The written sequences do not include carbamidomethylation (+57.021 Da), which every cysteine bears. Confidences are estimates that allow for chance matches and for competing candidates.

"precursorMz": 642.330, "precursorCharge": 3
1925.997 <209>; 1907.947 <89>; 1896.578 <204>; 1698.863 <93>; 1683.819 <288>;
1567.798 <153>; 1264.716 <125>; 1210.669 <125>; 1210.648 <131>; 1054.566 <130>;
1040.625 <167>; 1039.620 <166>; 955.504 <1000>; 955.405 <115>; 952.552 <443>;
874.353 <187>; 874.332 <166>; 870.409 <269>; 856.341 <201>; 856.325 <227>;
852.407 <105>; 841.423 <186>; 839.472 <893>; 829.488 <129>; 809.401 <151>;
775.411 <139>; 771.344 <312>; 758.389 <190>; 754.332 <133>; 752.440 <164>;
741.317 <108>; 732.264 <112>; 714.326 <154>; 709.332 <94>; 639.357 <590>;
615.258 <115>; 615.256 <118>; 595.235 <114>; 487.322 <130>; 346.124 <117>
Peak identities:
639.357  y6
752.440  y7 +L
839.472  y8 +S
952.552  y9 +L
1683.819  y16
856.325  b8-H2O
955.405  b9-H2O
346.124  internal DTE
What it could be:
1) QIDGDTEDVLSLGNLHAK | 0.90
Modifications: none | Calculated mass: 1923.9538 Da | Share of listed intensity explained: 33% | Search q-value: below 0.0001 | Precursor neutral mass: 1923.968 Da | Residues the ladder does not order: Q1-I2, D3-V9, G13-K18

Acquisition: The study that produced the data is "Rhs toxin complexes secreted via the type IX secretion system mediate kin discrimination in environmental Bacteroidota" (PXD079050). Biological source: Chryseobacterium nematophagum. Experimental condition: material: culture supernatant (secreted proteins); genotype: wild type; time: overnight culture; extract: TCA precipitation. Digested with trypsin. MS/MS acquired on timsTOF HT.